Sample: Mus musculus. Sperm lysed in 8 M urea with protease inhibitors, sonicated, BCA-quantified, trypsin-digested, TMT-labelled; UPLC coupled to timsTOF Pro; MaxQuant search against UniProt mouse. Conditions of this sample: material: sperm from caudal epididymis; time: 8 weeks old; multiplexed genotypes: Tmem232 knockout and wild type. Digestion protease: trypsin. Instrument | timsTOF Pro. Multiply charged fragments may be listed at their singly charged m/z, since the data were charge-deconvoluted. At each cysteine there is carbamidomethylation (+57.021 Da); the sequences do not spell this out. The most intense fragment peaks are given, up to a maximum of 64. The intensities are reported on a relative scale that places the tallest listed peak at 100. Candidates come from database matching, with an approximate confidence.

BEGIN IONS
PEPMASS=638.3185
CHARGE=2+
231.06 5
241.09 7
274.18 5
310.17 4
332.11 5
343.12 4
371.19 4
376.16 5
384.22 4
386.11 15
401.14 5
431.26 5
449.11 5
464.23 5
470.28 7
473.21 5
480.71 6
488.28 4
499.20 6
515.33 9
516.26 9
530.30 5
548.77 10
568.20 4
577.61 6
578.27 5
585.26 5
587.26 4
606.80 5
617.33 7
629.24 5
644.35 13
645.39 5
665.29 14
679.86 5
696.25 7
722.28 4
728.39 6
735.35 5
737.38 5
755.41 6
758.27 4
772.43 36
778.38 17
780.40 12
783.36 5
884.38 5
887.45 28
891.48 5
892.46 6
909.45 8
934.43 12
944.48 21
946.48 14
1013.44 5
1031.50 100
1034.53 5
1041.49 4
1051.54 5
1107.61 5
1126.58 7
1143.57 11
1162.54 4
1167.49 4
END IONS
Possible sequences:
1) LMSGDQEQLVR (confidence 0.99)
PTMs: none
Calculated mass: 1274.6289 Da
Error: -5.0 ppm
Explained intensity: 38%
Cleavages seen: 6 of 10
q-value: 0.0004
Observed mass: 1274.622 Da
Interpreted peaks: 515.33 y4, 772.43 y6, 887.45 y7, 944.48 y8, 1031.50 y9, 516.26 y9 2+, 1162.54 y10, 755.41 y6-NH3, 464.23 y8-NH3 2+